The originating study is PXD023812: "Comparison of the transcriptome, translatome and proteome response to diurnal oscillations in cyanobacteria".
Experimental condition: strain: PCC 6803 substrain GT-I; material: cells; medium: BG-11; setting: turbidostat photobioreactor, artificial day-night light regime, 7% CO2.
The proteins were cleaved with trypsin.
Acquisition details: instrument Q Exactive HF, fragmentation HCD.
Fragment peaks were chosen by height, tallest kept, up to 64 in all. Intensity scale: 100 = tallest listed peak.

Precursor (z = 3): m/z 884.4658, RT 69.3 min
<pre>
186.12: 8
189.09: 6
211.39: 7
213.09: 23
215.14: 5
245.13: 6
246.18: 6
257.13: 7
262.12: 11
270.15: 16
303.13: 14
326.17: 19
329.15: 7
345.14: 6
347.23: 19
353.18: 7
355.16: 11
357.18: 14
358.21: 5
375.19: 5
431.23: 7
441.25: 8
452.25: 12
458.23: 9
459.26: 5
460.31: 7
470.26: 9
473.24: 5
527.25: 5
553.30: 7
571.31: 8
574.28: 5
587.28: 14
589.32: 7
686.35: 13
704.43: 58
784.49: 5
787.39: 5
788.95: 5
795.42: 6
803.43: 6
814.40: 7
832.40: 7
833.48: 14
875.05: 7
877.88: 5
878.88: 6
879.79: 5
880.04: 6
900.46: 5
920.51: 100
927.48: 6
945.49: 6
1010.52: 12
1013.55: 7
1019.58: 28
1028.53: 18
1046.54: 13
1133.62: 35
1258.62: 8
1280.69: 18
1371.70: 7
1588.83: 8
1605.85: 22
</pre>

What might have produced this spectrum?
STVSLTGGELTPDLFNVSEPFLTVK - secure, 99%

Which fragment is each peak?
y2 (246.18) | y3 (347.23) | y4 (460.31) | y6 (704.43) | y7 (833.48) | y8 (920.51) | y9 (1019.58) | y10 (1133.62) | y11 (1280.69) | y14 (1605.85) | y14++ (803.43) | b2 (189.09) | b4 (375.19) | b6 (589.32) | b9 (832.40) | b10 (945.49) | b11 (1046.54) | b13 (1258.62) | b14 (1371.70) | y14-NH3 (1588.83) | b3-H2O (270.15) | b4-H2O (357.18) | b5-H2O (470.26) | b6-H2O (571.31) | b9-H2O (814.40) | b10-H2O (927.48) | b11-H2O (1028.53) | int(PD) (213.09) | int(LT) (215.14) | int(PF) (245.13) | int(FN) (262.12) | int(PDL) (326.17) | int(TGGE) (345.14) | int(PFL) (358.21) | int(PFLT) (459.26) | int(PDLF) (473.24) | int(PDLFN) (587.28) | int(PDLFNV) (686.35)

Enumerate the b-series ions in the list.
b2, b4, b6, b9, b10, b11, b13 and b14.

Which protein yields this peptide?
Sll0443 protein (sll0443, P74685), residues 352 to 376.

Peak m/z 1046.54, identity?
The ion b11 accounts for m/z 1046.54: the first 11 residues (STVSLTGGELT), charge 1+.